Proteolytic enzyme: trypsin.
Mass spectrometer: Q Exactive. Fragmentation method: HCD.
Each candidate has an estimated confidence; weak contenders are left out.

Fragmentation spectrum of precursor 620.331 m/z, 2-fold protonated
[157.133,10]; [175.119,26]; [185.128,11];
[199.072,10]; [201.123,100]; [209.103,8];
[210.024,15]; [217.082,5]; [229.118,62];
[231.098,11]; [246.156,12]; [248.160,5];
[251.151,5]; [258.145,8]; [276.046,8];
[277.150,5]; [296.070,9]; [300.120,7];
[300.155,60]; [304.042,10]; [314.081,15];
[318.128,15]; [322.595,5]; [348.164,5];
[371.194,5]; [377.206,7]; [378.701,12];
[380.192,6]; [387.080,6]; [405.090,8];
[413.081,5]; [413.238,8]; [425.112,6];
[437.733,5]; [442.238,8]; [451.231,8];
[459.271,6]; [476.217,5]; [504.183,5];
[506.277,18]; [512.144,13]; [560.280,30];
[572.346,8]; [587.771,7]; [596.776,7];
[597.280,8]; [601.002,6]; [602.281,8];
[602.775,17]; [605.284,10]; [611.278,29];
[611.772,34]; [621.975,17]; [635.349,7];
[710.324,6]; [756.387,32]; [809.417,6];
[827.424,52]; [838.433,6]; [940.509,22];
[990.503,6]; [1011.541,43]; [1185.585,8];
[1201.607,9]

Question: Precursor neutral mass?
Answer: M = (m/z − 1.00728) × 2 = 1238.647 Da.

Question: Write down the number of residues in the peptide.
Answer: Its length is 11 residues.

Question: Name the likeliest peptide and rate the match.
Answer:
1. DIALAHLETEK (prob. 0.99)

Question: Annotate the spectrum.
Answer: y(3) +TEK = 377.206 | y(6) +HLE = 756.387 | y(6)++ = 378.701 | y(7) +A = 827.424 | y(8) +L = 940.509 | y(9) +A = 1011.541 | y(9)++ = 506.277 | b(2) +DI = 229.118 | b(3) +A = 300.155 | b(4) +L = 413.238 | y(2)-H2O = 258.145 | y(7)-H2O = 809.417 | a(2) = 201.123 | int. IA-CO = 157.133 | int. IA = 185.128 | int. AH = 209.103 | int. ET = 231.098 | int. HL = 251.151 | int. HLE = 380.192 | int. AHLE = 451.231

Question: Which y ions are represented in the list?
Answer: y3, y6, y7, y8 and y9.

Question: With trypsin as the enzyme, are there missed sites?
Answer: Missed cleavages: none.